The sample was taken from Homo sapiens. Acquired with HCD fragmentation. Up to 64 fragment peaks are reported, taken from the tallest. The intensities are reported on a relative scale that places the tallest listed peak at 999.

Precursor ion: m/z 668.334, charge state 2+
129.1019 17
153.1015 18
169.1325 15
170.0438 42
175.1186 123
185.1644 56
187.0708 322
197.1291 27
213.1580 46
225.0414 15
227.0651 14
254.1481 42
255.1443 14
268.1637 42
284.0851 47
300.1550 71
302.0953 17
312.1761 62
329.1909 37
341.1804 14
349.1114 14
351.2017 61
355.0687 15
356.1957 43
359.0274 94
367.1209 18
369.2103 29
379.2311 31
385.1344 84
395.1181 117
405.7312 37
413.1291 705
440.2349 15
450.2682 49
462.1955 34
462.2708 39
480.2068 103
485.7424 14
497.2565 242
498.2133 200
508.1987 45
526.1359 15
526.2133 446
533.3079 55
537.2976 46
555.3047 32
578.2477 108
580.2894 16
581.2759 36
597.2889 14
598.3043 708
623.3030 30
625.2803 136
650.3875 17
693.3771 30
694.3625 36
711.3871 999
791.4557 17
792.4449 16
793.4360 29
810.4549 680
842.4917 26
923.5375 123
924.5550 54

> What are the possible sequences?
(pyro)-QDGEIVITGQHR
ID confidence: 99%
Alternative assignments: none in contention

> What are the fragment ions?
y1 175.1186 | internal IV-28 185.1644 | internal GE 187.0708 | internal IV 213.1580 | b2 227.0651 | b3 284.0851 | internal GEI 300.1550 | internal DGE 302.0953 | y2 312.1761 | y6(2+) 356.1957 | a4 385.1344 | b4-18 395.1181 | y7(2+) 405.7312 | b4 413.1291 | y3 440.2349 | y8(2+) 462.2708 | y4 497.2565 | b5-18 508.1987 | b5 526.2133 | y10(2+) 555.3047 | y5-18 580.2894 | b11(2+) 581.2759 | a6 597.2889 | y5 598.3043 | b6 625.2803 | y6-18 693.3771 | y6-17 694.3625 | y6 711.3871 | y7-18 792.4449 | y7-17 793.4360 | y7 810.4549 | y8 923.5375

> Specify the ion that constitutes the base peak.
Assignment for m/z 711.3871: y6, i.e. the last 6 residues (ITGQHR), charge 1+.

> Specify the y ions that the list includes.
y1, y2, y3, y4, y5, y6, y7, y8 and y10.

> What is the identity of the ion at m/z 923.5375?
The peak at m/z 923.5375 comes from y8, that is, the last 8 residues (IVITGQHR), charge 1+.